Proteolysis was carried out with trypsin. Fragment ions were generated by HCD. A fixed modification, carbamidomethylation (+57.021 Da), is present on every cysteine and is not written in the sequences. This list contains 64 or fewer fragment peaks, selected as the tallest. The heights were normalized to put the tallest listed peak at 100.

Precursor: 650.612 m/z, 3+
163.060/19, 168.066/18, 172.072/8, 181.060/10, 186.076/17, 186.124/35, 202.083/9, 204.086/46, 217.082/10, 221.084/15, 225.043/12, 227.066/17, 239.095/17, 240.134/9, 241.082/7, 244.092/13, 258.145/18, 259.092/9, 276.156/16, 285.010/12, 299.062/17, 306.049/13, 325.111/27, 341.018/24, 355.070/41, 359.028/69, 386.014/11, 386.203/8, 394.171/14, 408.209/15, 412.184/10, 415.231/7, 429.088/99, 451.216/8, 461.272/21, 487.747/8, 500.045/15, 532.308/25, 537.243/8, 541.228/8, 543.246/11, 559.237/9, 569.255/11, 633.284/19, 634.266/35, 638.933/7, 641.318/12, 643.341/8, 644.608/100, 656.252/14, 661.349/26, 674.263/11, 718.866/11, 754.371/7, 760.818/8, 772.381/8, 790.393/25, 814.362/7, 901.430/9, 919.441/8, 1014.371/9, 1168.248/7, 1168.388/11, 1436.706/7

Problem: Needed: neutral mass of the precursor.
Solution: The neutral mass is 1948.814 Da, from (m/z − 1.00728) × 3.

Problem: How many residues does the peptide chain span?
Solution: Length: 18 residues.

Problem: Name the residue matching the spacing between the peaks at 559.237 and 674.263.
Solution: That is a gap of 115.026, so it matches aspartate (D) (residue mass 115.027).

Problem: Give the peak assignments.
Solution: y2+ +EK 276.16 | y4+ +GK 461.27 | y5+ +A 532.31 | y6+ +E 661.35 | y7+ +E 790.39 | y8+ +E 919.44 | y14++ 760.82 | y16+++ +GK 569.26 | b5+ 559.24 | b6+ +D 674.26 | y2-H2O+ 258.15 | y6-H2O+ 643.34 | y7-H2O+ 772.38 | y8-H2O+ 901.43 | y8-H2O++ 451.22 | y10-NH3++ 537.24 | b2-H2O+ 227.07 | b4-H2O+ 412.18 | b5-H2O+ 541.23 | b6-H2O+ 656.25 | b10-NH3+ 1014.37 | a2+ 217.08 | precursor-H2O+++ 644.61 | int(EGG) 244.09 | int(EAGK) 386.20

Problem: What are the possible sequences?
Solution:
* EDGKEDEGGNEEEAGKEK (0.99)